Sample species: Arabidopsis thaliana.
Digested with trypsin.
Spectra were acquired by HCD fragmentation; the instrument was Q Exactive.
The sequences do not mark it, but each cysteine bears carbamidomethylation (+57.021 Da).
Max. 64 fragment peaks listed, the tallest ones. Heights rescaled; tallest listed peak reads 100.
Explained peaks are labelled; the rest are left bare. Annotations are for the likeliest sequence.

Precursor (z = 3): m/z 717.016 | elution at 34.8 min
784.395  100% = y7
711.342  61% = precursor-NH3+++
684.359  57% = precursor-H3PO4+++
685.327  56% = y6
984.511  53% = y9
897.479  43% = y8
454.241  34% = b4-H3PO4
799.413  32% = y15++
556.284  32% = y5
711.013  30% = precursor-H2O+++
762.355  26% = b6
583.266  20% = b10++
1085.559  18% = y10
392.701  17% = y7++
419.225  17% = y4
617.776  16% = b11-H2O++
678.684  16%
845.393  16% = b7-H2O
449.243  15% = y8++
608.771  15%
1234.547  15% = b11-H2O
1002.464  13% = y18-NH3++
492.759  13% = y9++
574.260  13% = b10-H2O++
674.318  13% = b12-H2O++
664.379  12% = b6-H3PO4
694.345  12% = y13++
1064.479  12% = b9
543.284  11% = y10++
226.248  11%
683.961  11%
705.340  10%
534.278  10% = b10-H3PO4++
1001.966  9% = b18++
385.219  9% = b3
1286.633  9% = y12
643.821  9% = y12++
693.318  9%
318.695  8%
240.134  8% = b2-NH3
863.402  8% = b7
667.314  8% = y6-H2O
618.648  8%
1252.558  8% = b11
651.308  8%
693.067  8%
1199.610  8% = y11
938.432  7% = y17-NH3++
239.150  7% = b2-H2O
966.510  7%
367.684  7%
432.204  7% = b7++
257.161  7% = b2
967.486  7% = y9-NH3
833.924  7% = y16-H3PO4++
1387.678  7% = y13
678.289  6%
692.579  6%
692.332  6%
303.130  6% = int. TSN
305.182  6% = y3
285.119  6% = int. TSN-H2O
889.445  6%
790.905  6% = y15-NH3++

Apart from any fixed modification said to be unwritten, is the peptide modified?
Yes. What should be reported: phosphorylation on S4.

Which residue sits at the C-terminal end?
Residue: lysine (K).

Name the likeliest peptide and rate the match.
KQQS[+79.9663]PITSNTSIVEHNSAK
Estimated confidence: 99%

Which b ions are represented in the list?
b2, b3, b6, b7, b9, b10, b11 and b18.

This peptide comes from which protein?
Uncharacterized protein (AXX17_At1g22900, A0A178W701), residues 130 to 148; the same sequence is also encoded elsewhere (other genes: 2).